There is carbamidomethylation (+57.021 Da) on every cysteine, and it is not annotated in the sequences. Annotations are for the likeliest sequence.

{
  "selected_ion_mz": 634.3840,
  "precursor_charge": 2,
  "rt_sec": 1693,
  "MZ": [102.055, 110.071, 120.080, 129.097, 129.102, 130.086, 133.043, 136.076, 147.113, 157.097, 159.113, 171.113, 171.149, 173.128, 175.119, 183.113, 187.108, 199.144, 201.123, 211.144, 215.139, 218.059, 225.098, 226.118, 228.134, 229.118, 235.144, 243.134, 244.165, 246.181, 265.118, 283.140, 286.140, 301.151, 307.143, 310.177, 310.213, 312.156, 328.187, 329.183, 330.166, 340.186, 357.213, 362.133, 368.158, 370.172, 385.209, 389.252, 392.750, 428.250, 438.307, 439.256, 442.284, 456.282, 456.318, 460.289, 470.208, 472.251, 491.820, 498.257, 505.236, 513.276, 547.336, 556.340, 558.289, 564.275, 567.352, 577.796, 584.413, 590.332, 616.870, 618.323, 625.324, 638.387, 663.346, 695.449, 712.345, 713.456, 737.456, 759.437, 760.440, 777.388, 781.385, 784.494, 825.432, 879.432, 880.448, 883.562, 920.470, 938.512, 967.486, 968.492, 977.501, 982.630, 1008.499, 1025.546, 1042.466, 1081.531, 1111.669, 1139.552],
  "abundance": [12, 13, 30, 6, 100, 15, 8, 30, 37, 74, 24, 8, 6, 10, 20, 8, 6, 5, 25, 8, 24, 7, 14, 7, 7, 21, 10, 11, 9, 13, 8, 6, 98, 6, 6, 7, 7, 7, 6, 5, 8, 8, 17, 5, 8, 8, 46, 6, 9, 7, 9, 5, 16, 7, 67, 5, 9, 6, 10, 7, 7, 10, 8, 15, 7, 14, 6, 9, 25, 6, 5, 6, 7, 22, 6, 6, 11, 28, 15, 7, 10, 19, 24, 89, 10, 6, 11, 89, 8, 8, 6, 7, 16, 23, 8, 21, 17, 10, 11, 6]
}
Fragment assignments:
147.113: y1
246.181: y2
456.318: y4
584.413: y5
713.456: y6
784.494: y7
392.750: y7(2+)
883.562: y8
442.284: y8(2+)
982.630: y9
491.820: y9(2+)
1111.669: y10
556.340: y10(2+)
157.097: b2
286.140: b3
385.209: b4
130.086: y1-NH3
438.307: y4-H2O
547.336: y10-H2O(2+)
129.102: a2
357.213: a4
171.113: VA internal
171.149: VV-CO internal
199.144: VV internal
201.123: VE-CO internal
211.144: PL internal
229.118: VE internal
310.177: VEV-H2O internal
310.213: PLV internal
328.187: VEV internal
329.183: AQ(deam)K internal
428.250: VAQ(deam)K internal
102.055: imm. E
Hits:
1. GVEVVAQ(deam)KPLVK, probability 0.99
Mods: deamidation on Q7 | Formula: C58H102N14O17 | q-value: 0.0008 | Observed mass: 1266.753 Da

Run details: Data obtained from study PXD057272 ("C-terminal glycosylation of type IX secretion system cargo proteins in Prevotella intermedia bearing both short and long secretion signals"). Sample from Prevotella intermedia ATCC 25611 = DSM 20706. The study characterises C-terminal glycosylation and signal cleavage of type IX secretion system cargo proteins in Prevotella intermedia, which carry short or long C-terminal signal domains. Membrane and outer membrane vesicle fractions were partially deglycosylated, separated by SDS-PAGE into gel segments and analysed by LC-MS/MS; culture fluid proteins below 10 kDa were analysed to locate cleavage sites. Sample details: strain: ATCC 25611; medium: brain-heart infusion and tryptic soy broth with hemin, vitamin K and cysteine; time: 24 h growth. Protease: trypsin. Spectra were acquired on Orbitrap Fusion Lumos.